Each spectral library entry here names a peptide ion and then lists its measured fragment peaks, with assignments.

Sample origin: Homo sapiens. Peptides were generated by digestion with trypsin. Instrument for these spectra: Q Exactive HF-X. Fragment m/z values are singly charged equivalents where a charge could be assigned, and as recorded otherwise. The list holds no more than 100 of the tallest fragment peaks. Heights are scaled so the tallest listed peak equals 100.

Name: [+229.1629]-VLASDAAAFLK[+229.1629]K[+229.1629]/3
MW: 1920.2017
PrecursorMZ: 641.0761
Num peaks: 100
101.071 3
102.055 2
104.053 3
110.072 14
112.087 3
115.087 2
120.081 27 immonium F
124.087 2
136.076 8
143.118 2
155.082 2
156.123 2
157.134 3
158.093 4
159.092 3
169.134 2
173.092 2
173.129 3
173.150 5
175.120 19
175.157 3
176.160 4
183.113 2
184.097 2
185.129 3
185.165 2
186.153 6
188.160 8
201.124 2
214.066 10
229.167 3
230.171 100 whole tag
235.108 2
242.150 2
247.076 2
248.181 8
271.177 2
274.104 4 internal ASD
301.244 23 a(1)
313.244 3
315.260 3
329.240 28 b(1)
330.271 2
343.255 6
358.230 3
376.277 24 y(1)
386.204 2
386.261 3
387.188 2 internal LASD
387.272 3
393.733 2
416.178 2
441.303 2
442.324 18 b(2)
456.338 2
458.311 2
459.314 4
475.344 4
513.361 9 b(3)
558.383 4
570.383 2
576.409 7
602.337 2
622.413 3
659.429 2
705.436 4
715.420 18 b(5)
729.472 2
730.466 2
733.534 6 y(2)
740.954 4
749.468 2
750.416 4
773.978 3
786.457 7 b(6)
827.476 4
836.562 2
846.620 4 y(3)
849.482 3
857.495 8 b(7)
907.600 4
928.533 8 b(8)
940.558 2
976.534 2
993.688 6 y(4)
1049.672 3
1052.682 2
1064.725 7 y(5)
1075.598 3 b(9)
1125.677 3
1127.687 3
1135.760 2 y(6)
1206.800 8 y(7)
1252.735 3
1408.852 2 y(9)
1438.862 2
1592.984 6 y(11)
1607.955 3
1764.087 9
1766.097 14
Probability correct: 99%